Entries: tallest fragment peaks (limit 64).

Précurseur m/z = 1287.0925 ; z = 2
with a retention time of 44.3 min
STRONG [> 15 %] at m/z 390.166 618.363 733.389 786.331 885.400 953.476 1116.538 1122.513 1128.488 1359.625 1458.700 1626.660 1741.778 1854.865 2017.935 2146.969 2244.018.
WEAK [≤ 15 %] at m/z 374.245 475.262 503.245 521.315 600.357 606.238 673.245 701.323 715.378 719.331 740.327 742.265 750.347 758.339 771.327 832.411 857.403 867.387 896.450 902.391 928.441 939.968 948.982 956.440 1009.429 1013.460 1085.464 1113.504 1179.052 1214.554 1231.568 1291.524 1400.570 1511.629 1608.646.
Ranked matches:
#1 SEIPEYLN[Ammonia-loss]GEVAGDYGYDPFGLGK | 0.60
Observed mass: 2572.170 Da
Interpreted peaks: y_4 at 374.25, y_5 +F at 521.32, y_6 +P at 618.36, y_7 +D at 733.39, y_8 +Y at 896.45, y_9 +G at 953.48, y_10 +Y at 1116.54, y_11 +D at 1231.57, y_13 +AG at 1359.63, y_14 +V at 1458.70, y_17 +N[Ammonia-loss]GE at 1741.78, y_18 +L at 1854.87, y_19 +Y at 2017.94, y_20 +E at 2146.97, y_21 +P at 2244.02, y_21^2+ at 1122.51, y_22^2+ +I at 1179.05, b_6 at 719.33, b_7 +L at 832.41, b_11 at 1214.55, y_7-H2O at 715.38, y_21-H2O^2+ at 1113.50, b_6-H2O at 701.32, int PEY at 390.17

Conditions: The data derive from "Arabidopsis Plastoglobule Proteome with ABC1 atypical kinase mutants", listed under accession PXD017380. Taxon: Arabidopsis thaliana. Proteins were cut into peptides with trypsin. Source instrument: Q Exactive.